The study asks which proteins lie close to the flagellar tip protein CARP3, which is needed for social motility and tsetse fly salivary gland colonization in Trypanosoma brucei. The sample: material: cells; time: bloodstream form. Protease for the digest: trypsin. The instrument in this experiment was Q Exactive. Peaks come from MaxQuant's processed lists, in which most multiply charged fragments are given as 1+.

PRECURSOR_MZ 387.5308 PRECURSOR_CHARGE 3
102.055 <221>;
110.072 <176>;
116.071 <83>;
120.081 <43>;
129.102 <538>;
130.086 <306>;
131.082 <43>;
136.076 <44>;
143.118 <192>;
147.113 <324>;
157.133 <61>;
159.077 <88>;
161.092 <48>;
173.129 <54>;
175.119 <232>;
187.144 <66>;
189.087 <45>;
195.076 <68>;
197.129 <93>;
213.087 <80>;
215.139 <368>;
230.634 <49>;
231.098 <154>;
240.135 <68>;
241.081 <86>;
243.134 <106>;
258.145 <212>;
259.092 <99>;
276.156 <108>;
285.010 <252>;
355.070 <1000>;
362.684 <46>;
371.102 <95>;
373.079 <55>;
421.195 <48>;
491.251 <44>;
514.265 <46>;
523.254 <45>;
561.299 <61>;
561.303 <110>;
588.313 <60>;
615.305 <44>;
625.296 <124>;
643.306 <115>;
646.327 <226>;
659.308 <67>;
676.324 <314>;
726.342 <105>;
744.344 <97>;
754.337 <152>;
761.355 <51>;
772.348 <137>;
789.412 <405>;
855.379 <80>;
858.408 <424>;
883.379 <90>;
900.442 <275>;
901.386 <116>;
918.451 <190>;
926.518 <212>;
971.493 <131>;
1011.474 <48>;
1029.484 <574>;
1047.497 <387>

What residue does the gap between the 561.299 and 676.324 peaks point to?
Between the peaks lies a gap of 115.025, matching aspartate (D), for which the residue mass is 115.027.

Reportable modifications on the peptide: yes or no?
No modifications to list.

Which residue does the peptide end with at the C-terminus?
Lysine [K].

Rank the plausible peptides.
IEEIDREEK (very high)

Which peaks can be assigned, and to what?
imm. E	102.055
y1-H2O	129.102
y1-NH3	130.086
y1	147.113
a2	215.139
b2	243.134
y2-H2O	258.145
y2	276.156
internal EIDR	514.265
y4	561.299
y5	676.324
y6	789.412
y7-H2O	900.442
y7	918.451
y8-H2O	1029.484
y8	1047.497

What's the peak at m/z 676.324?
The peak at m/z 676.324 is y5: the last 5 residues (DREEK), charge 1+.